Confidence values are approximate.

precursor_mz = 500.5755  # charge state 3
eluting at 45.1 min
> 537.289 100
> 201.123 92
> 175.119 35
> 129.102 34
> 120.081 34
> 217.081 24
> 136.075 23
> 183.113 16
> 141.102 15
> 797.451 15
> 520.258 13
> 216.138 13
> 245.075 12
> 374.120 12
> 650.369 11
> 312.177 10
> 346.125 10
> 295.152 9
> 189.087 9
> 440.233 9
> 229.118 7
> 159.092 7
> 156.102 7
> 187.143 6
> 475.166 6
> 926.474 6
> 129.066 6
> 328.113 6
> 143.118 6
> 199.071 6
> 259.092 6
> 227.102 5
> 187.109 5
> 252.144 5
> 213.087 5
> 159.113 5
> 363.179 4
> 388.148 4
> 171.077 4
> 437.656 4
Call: DLTDEEFIPQHR - 99%
PTMs: none
Molecular formula: C65H98N18O23
Theoretical neutral mass: 1498.7052 Da
Bond coverage: 8 of 11
Observed mass: 1498.705 Da
Identified fragments: 120.081 is immonium F, 175.119 is y1, 189.087 is internal TD-28, 199.071 is internal TD-18, 201.123 is a2, 217.081 is internal TD, 229.118 is b2, 245.075 is internal DE, 259.092 is internal EE, 295.152 is y2-17, 312.177 is y2, 328.113 is internal TDE-18, 346.125 is internal TDE, 363.179 is internal PQH, 374.120 is internal DEE, 440.233 is y3, 475.166 is internal TDEE, 520.258 is y4-17, 537.289 is y4, 650.369 is y5, 797.451 is y6, 926.474 is y7

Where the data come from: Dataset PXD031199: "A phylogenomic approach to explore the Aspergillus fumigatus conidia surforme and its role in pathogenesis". Conditions of this sample: material: conidial surface peptides (trypsin shaving); medium: potato dextrose agar. Protease for the digest: trypsin. The spectra were recorded on Q Exactive HF.